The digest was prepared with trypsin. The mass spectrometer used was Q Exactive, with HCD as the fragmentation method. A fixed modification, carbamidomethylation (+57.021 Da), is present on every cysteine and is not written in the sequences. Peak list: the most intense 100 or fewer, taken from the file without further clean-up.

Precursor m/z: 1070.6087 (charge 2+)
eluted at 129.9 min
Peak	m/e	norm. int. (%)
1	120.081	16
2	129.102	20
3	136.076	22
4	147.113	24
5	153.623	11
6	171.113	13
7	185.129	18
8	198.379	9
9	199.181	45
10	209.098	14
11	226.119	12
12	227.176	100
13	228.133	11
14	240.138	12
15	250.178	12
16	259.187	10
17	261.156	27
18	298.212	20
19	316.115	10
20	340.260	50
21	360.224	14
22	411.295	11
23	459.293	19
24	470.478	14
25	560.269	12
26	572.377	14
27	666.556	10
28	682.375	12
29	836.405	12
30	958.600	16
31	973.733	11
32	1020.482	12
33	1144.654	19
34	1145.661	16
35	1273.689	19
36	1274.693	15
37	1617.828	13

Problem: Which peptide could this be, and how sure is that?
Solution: LLIIAEDVEGEALTTLVVNK
How sure: near certain

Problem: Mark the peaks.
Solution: 129.102 (y1-H2O) | 147.113 (y1) | 185.129 (internal-IA) | 199.181 (a2) | 227.176 (b2) | 261.156 (y2) | 298.212 (internal-IIA) | 316.115 (internal-AED) | 340.260 (b3) | 360.224 (y3) | 411.295 (internal-LIIA) | 459.293 (y4) | 572.377 (y5) | 958.600 (y9) | 1144.654 (y11) | 1145.661 (y11 13C) | 1273.689 (y12) | 1274.693 (y12 13C)

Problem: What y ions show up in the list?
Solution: y1, y2, y3, y4, y5, y9, y11 and y12.

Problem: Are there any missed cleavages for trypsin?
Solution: No missed sites.

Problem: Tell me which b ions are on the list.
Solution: b2 and b3.

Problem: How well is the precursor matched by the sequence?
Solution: Using the theoretical m/z of 1070.6092, one obtains an error of -0.5 ppm.